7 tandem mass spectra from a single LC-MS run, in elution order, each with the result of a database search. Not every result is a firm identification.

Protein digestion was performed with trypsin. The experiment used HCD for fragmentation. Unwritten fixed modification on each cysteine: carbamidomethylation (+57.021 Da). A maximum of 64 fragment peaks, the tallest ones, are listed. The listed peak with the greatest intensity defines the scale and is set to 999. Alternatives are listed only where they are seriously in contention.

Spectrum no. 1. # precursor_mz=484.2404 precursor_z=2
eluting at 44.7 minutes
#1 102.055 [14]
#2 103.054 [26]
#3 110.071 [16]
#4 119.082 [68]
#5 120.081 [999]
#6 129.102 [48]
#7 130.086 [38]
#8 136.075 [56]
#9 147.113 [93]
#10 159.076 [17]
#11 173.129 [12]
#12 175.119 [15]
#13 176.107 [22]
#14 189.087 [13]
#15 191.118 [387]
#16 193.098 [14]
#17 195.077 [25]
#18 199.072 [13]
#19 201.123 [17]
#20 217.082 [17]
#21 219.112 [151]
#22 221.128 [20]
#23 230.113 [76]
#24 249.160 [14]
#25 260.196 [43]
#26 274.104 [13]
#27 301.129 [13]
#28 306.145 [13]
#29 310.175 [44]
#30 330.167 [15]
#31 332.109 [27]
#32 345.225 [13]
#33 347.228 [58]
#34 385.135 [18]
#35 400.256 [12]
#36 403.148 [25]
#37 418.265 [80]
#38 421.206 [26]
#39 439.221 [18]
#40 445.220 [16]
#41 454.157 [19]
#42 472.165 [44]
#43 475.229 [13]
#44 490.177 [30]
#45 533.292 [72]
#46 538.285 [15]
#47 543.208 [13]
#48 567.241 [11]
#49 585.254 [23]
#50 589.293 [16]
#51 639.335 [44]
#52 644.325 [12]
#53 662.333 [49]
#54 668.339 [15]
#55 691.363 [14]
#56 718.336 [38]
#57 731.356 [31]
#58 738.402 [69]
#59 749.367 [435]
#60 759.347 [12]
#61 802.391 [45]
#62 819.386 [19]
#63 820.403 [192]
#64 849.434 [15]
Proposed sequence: FASEDASIK [near certain, 99%]
Formula: C42H66N10O16; Precursor error: +0.4 ppm; Intensity explained: 76%; Order not fixed by the main ion series: none
Ion assignments: 102.055 imm E | 120.081 imm F | 129.102 y1-H2O | 130.086 y1-NH3 | 147.113 y1 | 159.076 internal AS | 189.087 internal SE-CO | 191.118 a2 | 199.072 internal SE-H2O | 201.123 y4-NH3++ | 217.082 internal SE | 219.112 b2 | 260.196 y2 | 274.104 internal DAS | 306.145 b3 | 332.109 internal SED | 347.228 y3 | 400.256 y4-H2O | 403.148 internal ASED | 418.265 y4 | 475.229 prec-H2O++ | 533.292 y5 | 644.325 y6-H2O | 662.333 y6 | 731.356 y7-H2O | 749.367 y7 | 802.391 y8-H2O | 820.403 y8
Probably co-isolated: FTEEDAVR/2 at m/z 483.73, with 175.119 y1 | 345.225 y3 | 589.293 y5 | 718.336 y6 | 819.386 y7

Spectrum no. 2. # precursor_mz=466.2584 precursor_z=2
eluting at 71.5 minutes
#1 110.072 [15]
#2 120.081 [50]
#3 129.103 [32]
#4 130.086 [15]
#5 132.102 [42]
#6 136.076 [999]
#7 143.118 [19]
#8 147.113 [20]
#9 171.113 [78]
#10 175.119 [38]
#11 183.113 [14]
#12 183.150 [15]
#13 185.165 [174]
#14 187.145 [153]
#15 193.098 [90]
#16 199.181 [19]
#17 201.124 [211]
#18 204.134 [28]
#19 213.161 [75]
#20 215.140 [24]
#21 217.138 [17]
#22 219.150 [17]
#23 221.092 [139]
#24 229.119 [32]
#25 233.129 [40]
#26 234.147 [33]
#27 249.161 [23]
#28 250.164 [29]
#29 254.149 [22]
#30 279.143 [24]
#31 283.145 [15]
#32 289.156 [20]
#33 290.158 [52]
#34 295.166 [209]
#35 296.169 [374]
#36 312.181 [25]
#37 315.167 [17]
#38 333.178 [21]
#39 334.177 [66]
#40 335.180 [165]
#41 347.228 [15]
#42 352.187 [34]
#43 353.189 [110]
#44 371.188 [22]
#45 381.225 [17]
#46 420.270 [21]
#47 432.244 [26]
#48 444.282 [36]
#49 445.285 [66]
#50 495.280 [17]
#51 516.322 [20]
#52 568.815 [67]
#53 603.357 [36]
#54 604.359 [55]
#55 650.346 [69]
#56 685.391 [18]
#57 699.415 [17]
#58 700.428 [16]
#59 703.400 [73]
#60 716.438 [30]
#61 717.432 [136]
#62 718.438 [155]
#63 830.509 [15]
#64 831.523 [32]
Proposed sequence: DLGTIVEGK [very likely, 90%]
Formula: C40H70N10O15; Precursor error: +0.0 ppm; Intensity explained: 11%; Order not fixed by the main ion series: D1-L2, G3-I5
Ion assignments: 129.103 y1-H2O | 130.086 y1-NH3 | 147.113 y1 | 201.124 a2 | 204.134 y2 | 229.119 b2 | 315.167 y3-H2O | 333.178 y3 | 432.244 y4 | 685.391 y7-H2O | 703.400 y7

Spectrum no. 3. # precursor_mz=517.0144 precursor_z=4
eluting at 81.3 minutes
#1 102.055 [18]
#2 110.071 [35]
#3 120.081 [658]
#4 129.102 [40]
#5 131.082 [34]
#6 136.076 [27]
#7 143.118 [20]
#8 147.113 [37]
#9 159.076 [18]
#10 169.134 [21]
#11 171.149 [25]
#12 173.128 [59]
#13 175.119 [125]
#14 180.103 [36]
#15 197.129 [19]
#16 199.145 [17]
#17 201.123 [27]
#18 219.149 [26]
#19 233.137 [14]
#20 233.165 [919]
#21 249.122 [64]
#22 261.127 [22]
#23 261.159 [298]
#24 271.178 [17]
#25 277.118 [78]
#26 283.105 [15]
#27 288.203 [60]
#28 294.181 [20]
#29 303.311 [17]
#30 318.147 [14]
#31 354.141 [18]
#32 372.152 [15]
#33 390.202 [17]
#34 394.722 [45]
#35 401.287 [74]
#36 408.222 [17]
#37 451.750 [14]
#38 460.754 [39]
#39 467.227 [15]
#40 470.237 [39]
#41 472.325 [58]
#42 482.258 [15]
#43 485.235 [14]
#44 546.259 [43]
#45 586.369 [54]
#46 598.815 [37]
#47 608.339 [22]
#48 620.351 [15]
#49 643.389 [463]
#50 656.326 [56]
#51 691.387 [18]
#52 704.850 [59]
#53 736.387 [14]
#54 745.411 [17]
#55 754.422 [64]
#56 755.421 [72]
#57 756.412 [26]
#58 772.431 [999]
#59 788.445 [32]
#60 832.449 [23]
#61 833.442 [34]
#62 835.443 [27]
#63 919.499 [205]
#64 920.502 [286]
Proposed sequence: KEEAAPKPPSSAVFSMFGGK [toss-up, 60%]
Ion assignments: 102.055 imm E | 120.081 imm F | 129.102 y1-H2O | 131.082 y3++ | 147.113 y1 | 261.159 y3 | 408.222 y4 | 656.326 y13++ | 736.387 b7-H2O | 754.422 b7 | 833.442 b8-H2O

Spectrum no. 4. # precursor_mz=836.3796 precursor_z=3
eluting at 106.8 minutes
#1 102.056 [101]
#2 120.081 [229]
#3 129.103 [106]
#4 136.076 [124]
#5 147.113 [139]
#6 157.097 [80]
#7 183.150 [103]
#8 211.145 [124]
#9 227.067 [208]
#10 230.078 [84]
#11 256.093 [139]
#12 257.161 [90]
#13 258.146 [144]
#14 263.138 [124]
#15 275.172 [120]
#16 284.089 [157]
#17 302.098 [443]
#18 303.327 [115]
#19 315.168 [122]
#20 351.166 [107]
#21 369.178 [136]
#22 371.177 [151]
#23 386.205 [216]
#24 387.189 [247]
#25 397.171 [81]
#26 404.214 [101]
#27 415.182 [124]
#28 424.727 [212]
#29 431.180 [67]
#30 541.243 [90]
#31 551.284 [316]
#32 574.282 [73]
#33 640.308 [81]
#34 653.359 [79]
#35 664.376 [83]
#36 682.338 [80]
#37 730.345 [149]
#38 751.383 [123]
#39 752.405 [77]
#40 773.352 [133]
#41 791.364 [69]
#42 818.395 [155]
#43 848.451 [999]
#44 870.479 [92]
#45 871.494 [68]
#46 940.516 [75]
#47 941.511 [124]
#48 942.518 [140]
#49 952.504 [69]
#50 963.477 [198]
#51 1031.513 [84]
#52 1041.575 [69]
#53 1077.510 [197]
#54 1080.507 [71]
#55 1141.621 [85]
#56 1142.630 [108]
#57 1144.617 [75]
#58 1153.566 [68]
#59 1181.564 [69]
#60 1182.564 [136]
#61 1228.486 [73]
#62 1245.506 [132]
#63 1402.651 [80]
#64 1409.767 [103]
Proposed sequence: EDGLPLCTSVDNENDPSLFEQK [very likely, 90%]
Formula: C105H163N27O42S; Precursor error: +0.0 ppm; Intensity explained: 56%; Order not fixed by the main ion series: E1-G3, P5-E13, P16-S17
Ion assignments: 102.056 a1 | 120.081 imm F | 129.103 y1-H2O | 147.113 y1 | 183.150 internal LP-CO | 211.145 internal LP | 227.067 b2-H2O | 230.078 internal DN | 257.161 y2-H2O | 258.146 y2-NH3 | 275.172 y2 | 284.089 b3-H2O | 302.098 b3 | 371.177 internal PLC | 386.205 y3-H2O | 387.189 y3-NH3 | 397.171 b4-H2O | 404.214 y3 | 415.182 b4 | 424.727 y7++ | 551.284 y4 | 664.376 y5 | 848.451 y7 | 963.477 y8 | 1077.510 y9

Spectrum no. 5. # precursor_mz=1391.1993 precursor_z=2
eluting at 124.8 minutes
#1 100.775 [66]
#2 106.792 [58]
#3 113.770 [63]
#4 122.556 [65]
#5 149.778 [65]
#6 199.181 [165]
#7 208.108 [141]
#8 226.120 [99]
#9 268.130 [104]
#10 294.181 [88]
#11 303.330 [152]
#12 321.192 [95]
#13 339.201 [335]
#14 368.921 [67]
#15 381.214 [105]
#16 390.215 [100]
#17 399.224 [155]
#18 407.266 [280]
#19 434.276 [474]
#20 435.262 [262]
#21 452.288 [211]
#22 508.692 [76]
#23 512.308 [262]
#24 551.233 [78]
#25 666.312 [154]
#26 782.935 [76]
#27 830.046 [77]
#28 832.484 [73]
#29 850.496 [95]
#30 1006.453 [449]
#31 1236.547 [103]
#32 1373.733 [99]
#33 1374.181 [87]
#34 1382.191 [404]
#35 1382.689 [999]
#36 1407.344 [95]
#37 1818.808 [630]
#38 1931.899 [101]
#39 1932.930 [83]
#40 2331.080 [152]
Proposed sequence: QPLIPTSLIPEENLTEPQDFESQR [very likely, 90%]
Formula: C122H193N31O43; Precursor error: -1.0 ppm; Intensity explained: 71%; Order not fixed by the main ion series: Q1-P2, P5-L8, P10-L14, T15-E16, P17-D19, F20-E21, S22-R24
Ion assignments: 208.108 b2-H2O | 226.120 b2 | 321.192 b3-H2O | 339.201 b3 | 390.215 y3 | 399.224 internal IPTS | 434.276 b4-H2O | 435.262 b4-NH3 | 452.288 b4 | 512.308 internal PTSLI | 666.312 y5 | 832.484 b8-H2O | 850.496 b8 | 1006.453 y8 | 1236.547 y10 | 1382.191 prec-H2O++ | 1382.689 prec-NH3++ | 1818.808 y15 | 1931.899 y16

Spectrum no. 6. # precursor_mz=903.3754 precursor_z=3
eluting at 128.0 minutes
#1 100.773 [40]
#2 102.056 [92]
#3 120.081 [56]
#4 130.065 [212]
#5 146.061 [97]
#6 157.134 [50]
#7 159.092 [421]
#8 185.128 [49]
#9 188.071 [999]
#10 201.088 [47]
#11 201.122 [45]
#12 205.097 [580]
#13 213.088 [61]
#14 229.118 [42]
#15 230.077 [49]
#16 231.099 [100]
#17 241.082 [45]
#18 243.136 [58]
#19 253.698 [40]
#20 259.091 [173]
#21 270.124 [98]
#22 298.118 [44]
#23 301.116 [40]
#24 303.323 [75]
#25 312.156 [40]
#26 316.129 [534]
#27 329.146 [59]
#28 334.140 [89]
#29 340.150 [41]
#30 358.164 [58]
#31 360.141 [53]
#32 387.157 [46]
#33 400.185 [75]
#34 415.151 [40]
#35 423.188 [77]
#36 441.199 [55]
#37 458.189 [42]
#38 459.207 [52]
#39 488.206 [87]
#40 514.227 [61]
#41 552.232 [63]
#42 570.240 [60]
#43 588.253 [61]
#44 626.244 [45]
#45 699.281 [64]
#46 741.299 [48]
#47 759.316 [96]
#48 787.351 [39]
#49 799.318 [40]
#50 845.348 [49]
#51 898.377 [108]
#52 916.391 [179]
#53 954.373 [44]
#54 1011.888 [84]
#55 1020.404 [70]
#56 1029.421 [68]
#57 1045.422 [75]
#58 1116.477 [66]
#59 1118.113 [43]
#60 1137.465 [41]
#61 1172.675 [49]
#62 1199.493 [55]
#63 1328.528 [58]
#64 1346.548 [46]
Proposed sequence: EEVTEEQAEATEWAEENADNVEW [near certain, 99%]
Formula: C114H162N28O49; Precursor error: -0.1 ppm; Intensity explained: 54%; Order not fixed by the main ion series: E6-Q7, T11-E12, W13-V21
Ion assignments: 102.056 a1 | 159.092 imm W | 201.088 internal AE | 201.122 internal VT | 205.097 y1 | 229.118 internal EV | 230.077 internal DN | 231.099 a2 | 241.082 b2-H2O | 259.091 b2 | 301.116 internal NAD | 316.129 y2-H2O | 329.146 internal EQA | 334.140 y2 | 340.150 b3-H2O | 358.164 b3 | 360.141 internal TEE | 400.185 internal QAEA | 441.199 b4-H2O | 458.189 internal EEQA | 459.207 b4 | 570.240 b5-H2O | 588.253 b5 | 699.281 b6-H2O | 845.348 b7 | 898.377 b8-H2O | 916.391 b8 | 1045.422 b9 | 1116.477 b10 | 1199.493 b11-H2O | 1328.528 b12-H2O | 1346.548 b12

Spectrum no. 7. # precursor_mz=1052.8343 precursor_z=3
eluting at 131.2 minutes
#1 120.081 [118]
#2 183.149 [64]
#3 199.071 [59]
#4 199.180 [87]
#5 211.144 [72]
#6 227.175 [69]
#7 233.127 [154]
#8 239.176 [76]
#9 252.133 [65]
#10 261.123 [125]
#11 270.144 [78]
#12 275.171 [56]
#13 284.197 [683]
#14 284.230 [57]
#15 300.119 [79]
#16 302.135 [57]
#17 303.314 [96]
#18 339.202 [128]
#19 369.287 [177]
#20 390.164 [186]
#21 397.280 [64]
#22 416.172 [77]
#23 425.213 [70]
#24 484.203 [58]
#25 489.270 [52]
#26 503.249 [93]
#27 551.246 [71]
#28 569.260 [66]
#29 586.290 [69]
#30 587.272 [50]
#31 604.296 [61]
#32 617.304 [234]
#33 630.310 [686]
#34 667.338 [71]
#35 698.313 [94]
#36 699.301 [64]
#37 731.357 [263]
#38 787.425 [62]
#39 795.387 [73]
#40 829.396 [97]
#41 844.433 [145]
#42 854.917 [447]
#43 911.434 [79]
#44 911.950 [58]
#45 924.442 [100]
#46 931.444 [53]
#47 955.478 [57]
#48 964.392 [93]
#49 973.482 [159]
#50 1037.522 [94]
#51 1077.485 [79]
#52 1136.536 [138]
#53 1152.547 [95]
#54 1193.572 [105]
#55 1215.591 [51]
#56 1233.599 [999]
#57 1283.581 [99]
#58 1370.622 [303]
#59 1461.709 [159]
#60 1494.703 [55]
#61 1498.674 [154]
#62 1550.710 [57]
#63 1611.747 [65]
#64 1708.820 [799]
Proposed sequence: ESTPATFITGGDAFNSVDIPYELTPEEQK [very likely, 90%]
Formula: C140H210N32O51; Precursor error: -0.4 ppm; Intensity explained: 41%; Order not fixed by the main ion series: E1-T6, F7-V17, D18-I19, P20-Y21, P25-E27, Q28-K29
Ion assignments: 120.081 imm F | 199.071 b2-H2O | 252.133 internal TPA-H2O | 270.144 internal TPA | 275.171 y2 | 300.119 b3-H2O | 302.135 internal SVD | 390.164 internal PYE | 484.203 internal PEEQ | 503.249 internal IPYE | 569.260 b6-H2O | 587.272 b6 | 604.296 internal PYELT | 617.304 y10++ | 630.310 y5 | 731.357 y6 | 844.433 y7 | 955.478 y8-H2O | 973.482 y8 | 1215.591 y10-H2O | 1233.599 y10 | 1461.709 y12